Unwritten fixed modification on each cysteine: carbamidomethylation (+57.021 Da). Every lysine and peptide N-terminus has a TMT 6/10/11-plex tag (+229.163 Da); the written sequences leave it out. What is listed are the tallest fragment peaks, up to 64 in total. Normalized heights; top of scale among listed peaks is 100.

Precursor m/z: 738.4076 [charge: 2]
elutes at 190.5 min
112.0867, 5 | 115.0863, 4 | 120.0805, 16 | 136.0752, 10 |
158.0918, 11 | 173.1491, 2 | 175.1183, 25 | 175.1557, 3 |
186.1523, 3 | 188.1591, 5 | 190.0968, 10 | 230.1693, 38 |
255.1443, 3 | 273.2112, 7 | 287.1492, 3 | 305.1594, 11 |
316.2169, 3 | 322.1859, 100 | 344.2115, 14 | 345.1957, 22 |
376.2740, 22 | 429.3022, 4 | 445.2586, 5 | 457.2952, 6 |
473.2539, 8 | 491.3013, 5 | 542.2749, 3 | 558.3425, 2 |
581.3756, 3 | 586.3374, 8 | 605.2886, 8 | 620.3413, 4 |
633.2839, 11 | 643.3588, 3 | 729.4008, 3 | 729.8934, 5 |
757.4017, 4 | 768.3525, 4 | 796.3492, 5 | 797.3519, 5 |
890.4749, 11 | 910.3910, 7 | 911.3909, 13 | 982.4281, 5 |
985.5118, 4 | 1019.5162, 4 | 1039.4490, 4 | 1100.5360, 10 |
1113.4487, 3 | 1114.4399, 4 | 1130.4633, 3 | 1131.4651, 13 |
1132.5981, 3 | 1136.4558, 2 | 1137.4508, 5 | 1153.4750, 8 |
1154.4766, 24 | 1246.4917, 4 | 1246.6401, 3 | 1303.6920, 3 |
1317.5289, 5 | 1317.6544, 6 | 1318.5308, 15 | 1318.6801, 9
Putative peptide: NLEGGGVEDK
Confidence: very high
Modified residues: only the fixed ones | Monoisotopic mass: 1474.8033 Da | Matched intensity: 26% | Bond coverage: 8 of 9 | Species: Chlamydomonas reinhardtii
Labelled peaks:
112.0867, 5 ? | 115.0863, 4 ? | 120.0805, 16 ? | 136.0752, 10 ? |
158.0918, 11 ? | 173.1491, 2 ? | 175.1183, 25 ? | 175.1557, 3 ? |
186.1523, 3 ? | 188.1591, 5 ? | 190.0968, 10 ? | 230.1693, 38 tag ion |
255.1443, 3 ? | 273.2112, 7 ? | 287.1492, 3 ? | 305.1594, 11 ? |
316.2169, 3 a_1 | 322.1859, 100 ? | 344.2115, 14 b_1 | 345.1957, 22 ? |
376.2740, 22 y_1 | 429.3022, 4 a_2 | 445.2586, 5 ? | 457.2952, 6 b_2 |
473.2539, 8 ? | 491.3013, 5 y_2 | 542.2749, 3 ? | 558.3425, 2 a_3 |
581.3756, 3 ? | 586.3374, 8 b_3 | 605.2886, 8 ? | 620.3413, 4 y_3 |
633.2839, 11 ? | 643.3588, 3 b_4 | 729.4008, 3 precursor-H2O++ | 729.8934, 5 precursor-NH3++ |
757.4017, 4 b_6 | 768.3525, 4 ? | 796.3492, 5 ? | 797.3519, 5 ? |
890.4749, 11 y_7 | 910.3910, 7 ? | 911.3909, 13 ? | 982.4281, 5 ? |
985.5118, 4 b_8 | 1019.5162, 4 y_8 | 1039.4490, 4 ? | 1100.5360, 10 b_9 |
1113.4487, 3 ? | 1114.4399, 4 ? | 1130.4633, 3 ? | 1131.4651, 13 ? |
1132.5981, 3 y_9 | 1136.4558, 2 ? | 1137.4508, 5 ? | 1153.4750, 8 ? |
1154.4766, 24 ? | 1246.4917, 4 ? | 1246.6401, 3 ? | 1303.6920, 3 ? |
1317.5289, 5 ? | 1317.6544, 6 ? | 1318.5308, 15 ? | 1318.6801, 9 ?
Further peaks fit a co-eluting peptide: DQCYNAGDFR (2+, m/z 737.83): 175.1183 is y_1 | 322.1859 is y_2 | 473.2539 is b_2 | 633.2839 is b_3 | 796.3492 is b_4 | 910.3910 is b_5 | 1130.4633 is y_9 | 1153.4750 is b_8

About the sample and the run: Sample origin: Chlamydomonas reinhardtii. Recorded for this sample: method: TMT 6-plex, Q Exactive Plus. enzyme=trypsin. Fragment ions were generated by HCD.